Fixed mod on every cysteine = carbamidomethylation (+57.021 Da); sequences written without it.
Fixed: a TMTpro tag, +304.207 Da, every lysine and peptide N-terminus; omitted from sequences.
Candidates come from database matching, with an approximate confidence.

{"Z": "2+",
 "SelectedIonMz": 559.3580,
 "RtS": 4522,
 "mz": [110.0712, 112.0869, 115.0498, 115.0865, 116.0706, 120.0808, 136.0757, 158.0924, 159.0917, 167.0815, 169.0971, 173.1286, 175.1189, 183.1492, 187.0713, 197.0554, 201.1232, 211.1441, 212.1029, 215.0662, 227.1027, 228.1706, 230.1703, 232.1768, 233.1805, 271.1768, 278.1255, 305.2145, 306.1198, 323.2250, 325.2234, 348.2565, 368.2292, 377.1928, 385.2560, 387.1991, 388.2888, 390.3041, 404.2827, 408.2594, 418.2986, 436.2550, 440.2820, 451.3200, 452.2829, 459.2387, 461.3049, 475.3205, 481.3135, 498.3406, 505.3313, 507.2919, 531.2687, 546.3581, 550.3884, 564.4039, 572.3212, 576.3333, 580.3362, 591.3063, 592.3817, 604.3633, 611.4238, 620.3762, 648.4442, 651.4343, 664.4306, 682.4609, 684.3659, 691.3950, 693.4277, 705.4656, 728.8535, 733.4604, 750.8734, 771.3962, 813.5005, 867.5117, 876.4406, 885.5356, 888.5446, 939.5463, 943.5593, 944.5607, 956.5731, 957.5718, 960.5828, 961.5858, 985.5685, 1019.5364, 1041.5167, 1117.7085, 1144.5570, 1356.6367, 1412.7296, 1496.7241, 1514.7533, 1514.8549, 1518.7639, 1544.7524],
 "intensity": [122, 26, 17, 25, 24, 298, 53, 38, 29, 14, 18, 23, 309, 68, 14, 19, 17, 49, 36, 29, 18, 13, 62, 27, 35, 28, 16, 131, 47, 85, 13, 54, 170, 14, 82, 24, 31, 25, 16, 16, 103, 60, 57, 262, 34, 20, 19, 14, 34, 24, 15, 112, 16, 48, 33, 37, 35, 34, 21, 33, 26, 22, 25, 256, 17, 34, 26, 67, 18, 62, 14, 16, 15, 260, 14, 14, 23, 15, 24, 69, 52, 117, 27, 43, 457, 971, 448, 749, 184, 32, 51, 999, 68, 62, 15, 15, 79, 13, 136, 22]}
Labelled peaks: 175.1189 is y1 +R | 385.2560 is y3 +PI | 498.3406 is y4 +L | 611.4238 is y5 +L | 682.4609 is y6 +A | 436.2550 is b1 +M | 507.2919 is b2 +A | 620.3762 is b3 +L | 733.4604 is b4 +L | 158.0924 is y1-NH3 | 271.1768 is y2-NH3 | 368.2292 is y3-NH3 | 481.3135 is y4-NH3 | 408.2594 is a1 | 592.3817 is a3 | 705.4656 is a4 | 1117.7085 is precursor | 112.0869 is imm R-NH3 | 305.2145 is whole tag
Hits:
* MALLPIR (prob. 0.98)
Intensity explained: 31%; Bonds covered: 5 of 6; Observed mass: 1116.701 Da; Termini: one end was not made by the enzyme

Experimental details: In terms of species, the sample is from Rattus norvegicus. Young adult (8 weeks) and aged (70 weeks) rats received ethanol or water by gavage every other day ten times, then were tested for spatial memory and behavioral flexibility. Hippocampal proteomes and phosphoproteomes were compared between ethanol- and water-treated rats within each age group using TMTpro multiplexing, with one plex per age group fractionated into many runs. The sample: material: hippocampus; time: aged (70 weeks old at start); tmt mix: ethanol gavage and water gavage rats; fraction: 1. The digesting enzyme was trypsin. Spectra were acquired on Q Exactive HF.